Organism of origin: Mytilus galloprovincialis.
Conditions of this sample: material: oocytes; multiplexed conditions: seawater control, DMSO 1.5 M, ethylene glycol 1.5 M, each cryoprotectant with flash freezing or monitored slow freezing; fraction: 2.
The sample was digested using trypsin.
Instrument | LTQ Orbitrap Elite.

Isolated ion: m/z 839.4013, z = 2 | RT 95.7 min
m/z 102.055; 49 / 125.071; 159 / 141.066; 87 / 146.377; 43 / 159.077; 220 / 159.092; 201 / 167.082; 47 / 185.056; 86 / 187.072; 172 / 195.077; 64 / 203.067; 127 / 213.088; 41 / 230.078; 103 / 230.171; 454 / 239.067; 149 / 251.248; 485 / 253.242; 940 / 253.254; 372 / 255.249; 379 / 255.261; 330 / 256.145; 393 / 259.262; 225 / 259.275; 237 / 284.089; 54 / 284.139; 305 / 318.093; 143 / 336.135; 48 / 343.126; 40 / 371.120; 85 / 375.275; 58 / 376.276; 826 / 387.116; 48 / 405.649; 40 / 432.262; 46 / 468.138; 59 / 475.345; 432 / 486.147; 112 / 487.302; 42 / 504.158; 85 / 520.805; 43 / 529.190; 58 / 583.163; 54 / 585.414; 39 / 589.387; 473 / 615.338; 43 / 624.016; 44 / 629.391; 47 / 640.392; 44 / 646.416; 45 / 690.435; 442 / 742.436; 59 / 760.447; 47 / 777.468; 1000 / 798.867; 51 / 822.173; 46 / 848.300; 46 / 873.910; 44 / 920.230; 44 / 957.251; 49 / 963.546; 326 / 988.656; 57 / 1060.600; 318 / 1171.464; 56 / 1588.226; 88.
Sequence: GESDDNPWSTNVK[TMT6plex]
Confidence in the match: confident
Molecular formula: C68[13C]4H109N18[15N]O27
Intensity explained: 56%
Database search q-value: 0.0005
Fragment ions:
- immonium E, 102.06
- a2, 159.08
- immonium W, 159.09
- int SD-H2O, 185.06
- b2, 187.07
- int SD, 203.07
- int DN, 230.08
- cleaved tag, 230.17
- int PW-CO, 256.15
- int PW, 284.14
- int SDD, 318.09
- b4-H2O, 371.12
- y1, 376.28
- y2, 475.35
- b5-H2O, 486.15
- b5, 504.16
- y3, 589.39
- y4, 690.44
- y5-NH3, 760.45
- y5, 777.47
- y6, 963.55
- y7, 1060.60